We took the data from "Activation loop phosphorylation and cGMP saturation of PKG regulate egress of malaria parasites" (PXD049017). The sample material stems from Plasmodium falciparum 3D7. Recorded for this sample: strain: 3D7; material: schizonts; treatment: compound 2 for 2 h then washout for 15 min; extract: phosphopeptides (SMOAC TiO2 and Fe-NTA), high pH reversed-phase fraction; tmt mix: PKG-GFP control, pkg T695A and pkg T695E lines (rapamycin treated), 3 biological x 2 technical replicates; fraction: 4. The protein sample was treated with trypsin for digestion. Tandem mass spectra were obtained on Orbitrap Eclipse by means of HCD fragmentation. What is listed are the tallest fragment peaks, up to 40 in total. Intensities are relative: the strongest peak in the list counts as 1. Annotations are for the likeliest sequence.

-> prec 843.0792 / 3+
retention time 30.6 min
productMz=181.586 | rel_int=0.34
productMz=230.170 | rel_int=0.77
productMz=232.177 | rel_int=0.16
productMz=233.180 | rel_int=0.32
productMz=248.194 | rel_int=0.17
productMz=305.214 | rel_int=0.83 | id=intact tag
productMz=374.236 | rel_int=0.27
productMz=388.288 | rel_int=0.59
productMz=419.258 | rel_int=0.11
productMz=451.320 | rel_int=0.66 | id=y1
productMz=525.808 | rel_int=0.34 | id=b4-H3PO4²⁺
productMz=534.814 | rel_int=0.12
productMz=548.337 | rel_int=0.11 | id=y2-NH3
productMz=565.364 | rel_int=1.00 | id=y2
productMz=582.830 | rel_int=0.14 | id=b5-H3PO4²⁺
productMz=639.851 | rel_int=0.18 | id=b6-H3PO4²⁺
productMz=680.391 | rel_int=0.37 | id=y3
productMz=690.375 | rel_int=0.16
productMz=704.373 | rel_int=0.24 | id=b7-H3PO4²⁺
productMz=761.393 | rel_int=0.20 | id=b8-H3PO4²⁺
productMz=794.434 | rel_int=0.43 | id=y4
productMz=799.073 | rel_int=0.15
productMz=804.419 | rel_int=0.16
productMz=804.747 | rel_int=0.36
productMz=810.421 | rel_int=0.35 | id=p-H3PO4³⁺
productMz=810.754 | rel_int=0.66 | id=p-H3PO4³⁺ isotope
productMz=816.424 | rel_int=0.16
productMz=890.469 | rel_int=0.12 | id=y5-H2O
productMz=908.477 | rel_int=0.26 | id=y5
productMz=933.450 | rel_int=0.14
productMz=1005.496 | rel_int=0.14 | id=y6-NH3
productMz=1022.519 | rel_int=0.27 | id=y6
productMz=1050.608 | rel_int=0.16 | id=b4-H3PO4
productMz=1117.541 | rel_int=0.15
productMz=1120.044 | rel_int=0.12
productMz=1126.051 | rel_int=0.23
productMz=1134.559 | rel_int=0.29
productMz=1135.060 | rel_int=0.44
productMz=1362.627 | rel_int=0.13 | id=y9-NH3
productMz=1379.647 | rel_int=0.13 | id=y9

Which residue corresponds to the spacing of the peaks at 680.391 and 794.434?
The interval measures 114.043 and matches asparagine (N), residue mass 114.043.

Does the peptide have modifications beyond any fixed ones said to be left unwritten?
Yes, as follows: a TMTpro tag on the N-terminus, phosphorylation on S1, a TMTpro tag on K2 and a TMTpro tag on K13.

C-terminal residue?
Residue: lysine (K).

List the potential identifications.
[TMTpro]-S[Phospho]K[TMTpro]EDNNENNNDNK[TMTpro]
Match probability: 99%

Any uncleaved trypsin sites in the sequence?
Yes; the enzyme missed 1, after K2.

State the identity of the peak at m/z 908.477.
At m/z 908.477: y5, corresponding to the last 5 residues (NNDNK), charge 1+.

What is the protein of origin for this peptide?
threonine--tRNA ligase (PF3D7_1126000, Q8IIA4), residues 279 to 291.